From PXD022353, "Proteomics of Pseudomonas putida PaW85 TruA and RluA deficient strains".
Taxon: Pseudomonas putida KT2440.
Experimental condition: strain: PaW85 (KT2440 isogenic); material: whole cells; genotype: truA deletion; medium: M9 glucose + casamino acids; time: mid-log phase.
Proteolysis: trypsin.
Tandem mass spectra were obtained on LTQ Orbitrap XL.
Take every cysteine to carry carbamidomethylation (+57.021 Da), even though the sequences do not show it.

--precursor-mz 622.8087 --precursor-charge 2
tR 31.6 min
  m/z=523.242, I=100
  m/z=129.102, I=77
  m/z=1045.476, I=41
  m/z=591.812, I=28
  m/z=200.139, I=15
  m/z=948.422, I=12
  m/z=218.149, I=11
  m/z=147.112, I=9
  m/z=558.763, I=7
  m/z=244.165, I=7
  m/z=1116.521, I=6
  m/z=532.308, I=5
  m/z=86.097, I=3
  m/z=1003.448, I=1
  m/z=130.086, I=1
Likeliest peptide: KAPGEDDNSIAK (0.99)
Calculated monoisotopic mass: 1243.6044 Da
Intensity explained: 89%
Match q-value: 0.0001
Source protein: Phospholipid/glycerol acyltransferase domain-containing protein (PP_0756, Q88PU2)
Species: Pseudomonas putida
Neutral mass: 1243.603 Da
Order not fixed by the main ion series: G4-D7, N8-I10
What each peak is: 147.112 is y1 | 218.149 is y2 | 532.308 is y5 | 948.422 is y9 | 1045.476 is y10 | 523.242 is y10^2 | 1116.521 is y11 | 558.763 is y11^2 | 200.139 is b2 | 129.102 is y1-H2O | 130.086 is y1-NH3 | 86.097 is L/I immonium